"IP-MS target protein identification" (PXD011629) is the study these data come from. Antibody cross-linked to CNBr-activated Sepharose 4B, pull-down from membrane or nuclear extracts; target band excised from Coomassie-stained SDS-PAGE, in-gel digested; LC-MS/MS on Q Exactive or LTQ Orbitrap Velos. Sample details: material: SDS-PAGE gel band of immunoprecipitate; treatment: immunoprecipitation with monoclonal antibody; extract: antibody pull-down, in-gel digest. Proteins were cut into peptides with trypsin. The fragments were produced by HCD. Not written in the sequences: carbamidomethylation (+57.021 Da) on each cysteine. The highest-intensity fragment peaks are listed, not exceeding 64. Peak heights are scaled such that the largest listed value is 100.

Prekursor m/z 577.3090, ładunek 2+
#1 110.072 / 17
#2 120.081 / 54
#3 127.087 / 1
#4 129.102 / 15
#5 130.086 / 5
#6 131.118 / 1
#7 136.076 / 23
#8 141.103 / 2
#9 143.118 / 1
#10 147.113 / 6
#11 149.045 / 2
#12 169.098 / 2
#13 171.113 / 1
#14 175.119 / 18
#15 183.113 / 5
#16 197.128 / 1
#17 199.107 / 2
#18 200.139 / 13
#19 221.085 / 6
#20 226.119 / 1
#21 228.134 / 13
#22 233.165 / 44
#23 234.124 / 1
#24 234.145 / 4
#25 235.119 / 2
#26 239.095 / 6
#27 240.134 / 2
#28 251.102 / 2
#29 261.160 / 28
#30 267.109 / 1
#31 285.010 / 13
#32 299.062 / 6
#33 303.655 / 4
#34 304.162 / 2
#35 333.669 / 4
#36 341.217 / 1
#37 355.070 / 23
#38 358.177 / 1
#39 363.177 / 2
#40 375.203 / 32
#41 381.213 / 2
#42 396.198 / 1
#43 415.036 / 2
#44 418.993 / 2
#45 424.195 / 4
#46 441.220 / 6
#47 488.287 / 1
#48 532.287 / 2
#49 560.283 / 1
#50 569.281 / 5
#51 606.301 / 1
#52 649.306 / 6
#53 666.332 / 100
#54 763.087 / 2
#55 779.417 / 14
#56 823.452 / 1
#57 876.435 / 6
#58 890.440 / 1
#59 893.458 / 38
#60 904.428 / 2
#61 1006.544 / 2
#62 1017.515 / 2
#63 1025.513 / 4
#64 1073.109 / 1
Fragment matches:
- 175.12: y1
- 304.16: y2
- 441.22: y3
- 569.28: y4
- 666.33: y5
- 333.67: y5 2+
- 779.42: y6
- 893.46: y7
- 1006.54: y8
- 261.16: b2
- 375.20: b3
- 488.29: b4
- 424.20: y3-NH3
- 649.31: y5-NH3
- 876.44: y7-NH3
- 358.18: b3-NH3
- 233.17: a2
- 200.14: LN-CO internal
- 226.12: PQ internal
- 228.13: LN internal
- 267.11: HE internal
- 341.22: LNL internal
- 363.18: PQH internal
- 110.07: imm H
- 120.08: imm F
Call: FLNLPQHER
Posterior probability: 0.99
PTMs: none | Formula: C52H80N16O14 | Matched intensity: 72% | Protein match: DNA-binding protein SATB2 (SATB2, Q9UPW6) | Neutral mass: 1152.603 Da | Order not fixed by the main ion series: none